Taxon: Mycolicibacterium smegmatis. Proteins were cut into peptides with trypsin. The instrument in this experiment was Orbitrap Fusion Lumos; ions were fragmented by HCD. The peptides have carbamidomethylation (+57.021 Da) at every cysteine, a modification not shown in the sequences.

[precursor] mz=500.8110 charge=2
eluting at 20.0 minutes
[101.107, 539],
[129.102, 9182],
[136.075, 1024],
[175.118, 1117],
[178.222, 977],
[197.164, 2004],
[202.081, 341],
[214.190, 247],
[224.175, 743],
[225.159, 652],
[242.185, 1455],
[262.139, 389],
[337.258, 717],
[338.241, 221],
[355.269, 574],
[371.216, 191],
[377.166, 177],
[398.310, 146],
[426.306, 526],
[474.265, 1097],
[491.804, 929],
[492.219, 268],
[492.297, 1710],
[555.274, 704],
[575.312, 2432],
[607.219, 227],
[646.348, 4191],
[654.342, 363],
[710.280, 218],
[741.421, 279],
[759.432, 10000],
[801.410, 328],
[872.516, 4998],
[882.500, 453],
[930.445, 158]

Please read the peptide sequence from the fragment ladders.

The precursor ion at m/z 500.8110 carries charge 2+, so its neutral mass is 999.607 Da.

y ladder as read from the C-terminus, with water plus a proton (19.018) as the base:
y1 175.118: +156.100 = R
y 474.265: +299.147 = a gap (could be L/I + W, in either order)
y 575.312: +101.047 = T
y 646.348: +71.036 = A
y 759.432: +113.084 = L/I
y 872.516: +113.084 = L/I
Gap from the last y ion to MH+: 128.10 = K

b ions, from the N-terminus, starting at a proton (1.007):
b2 242.185: +241.178 = a gap (could be K + L/I, in either order)
b3 355.269: +113.084 = L/I
b4 426.306: +71.037 = A

These steps get as far as KLLAT(299.147 Da)R, leaving the gaps open. Mass does not tell L from I, so L stands for either.

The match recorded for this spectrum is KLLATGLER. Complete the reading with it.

299.147 Da is GLE, whose residues add up to 299.148.
Its calculated mass is 999.608 Da, and the precursor gives 999.607.

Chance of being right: 99%
Peak identities: 759.432: y7; 872.516: y8; 646.348: y6; 575.312: y5; 492.297: p-NH3²⁺; 242.185: b2; 175.118: y1; 474.265: y4; 491.804: p-H2O²⁺; 224.175: b2-H2O; 337.258: b3-H2O; 225.159: b2-NH3; 355.269: b3; 101.107: a1; 426.306: b4; 741.421: y7-H2O; 214.190: a2; 338.241: b3-NH3; 371.216: y7-H2O²⁺; 398.310: a4